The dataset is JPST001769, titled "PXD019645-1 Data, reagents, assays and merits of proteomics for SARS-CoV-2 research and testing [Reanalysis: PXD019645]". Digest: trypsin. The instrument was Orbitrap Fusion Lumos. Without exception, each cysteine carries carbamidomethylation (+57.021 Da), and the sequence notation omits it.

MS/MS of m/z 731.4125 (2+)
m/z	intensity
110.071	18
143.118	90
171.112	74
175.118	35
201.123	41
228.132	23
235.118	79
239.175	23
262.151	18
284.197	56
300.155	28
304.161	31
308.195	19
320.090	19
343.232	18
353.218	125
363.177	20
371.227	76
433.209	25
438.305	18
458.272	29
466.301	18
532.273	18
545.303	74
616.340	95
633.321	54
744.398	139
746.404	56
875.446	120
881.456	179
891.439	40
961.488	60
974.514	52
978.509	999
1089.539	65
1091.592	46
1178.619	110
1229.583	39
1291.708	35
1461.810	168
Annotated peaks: y9 = 978.509; y8 = 881.456; precursor = 1461.810; y7 = 744.398; b4-H2O = 353.218; y11 = 1178.619; y6 = 616.340; a2 = 143.118; internal-PH = 235.118; b4 = 371.227; y5 = 545.303; b2 = 171.112; y9-NH3 = 961.488; b3 = 284.197; y10 = 1091.592; internal-LS = 201.123; y1 = 175.118; y12 = 1291.708; y4 = 458.272; internal-PHQ = 363.177; y2 = 262.151; a4 = 343.232; b5-H2O = 466.301; Imm-H = 110.071
Candidate sequences:
1. GILSLPHQASPVSR 99%
Modified residues: none
Error: +0.3 ppm
Bond coverage: 11 of 13
Neutral mass: 1460.810 Da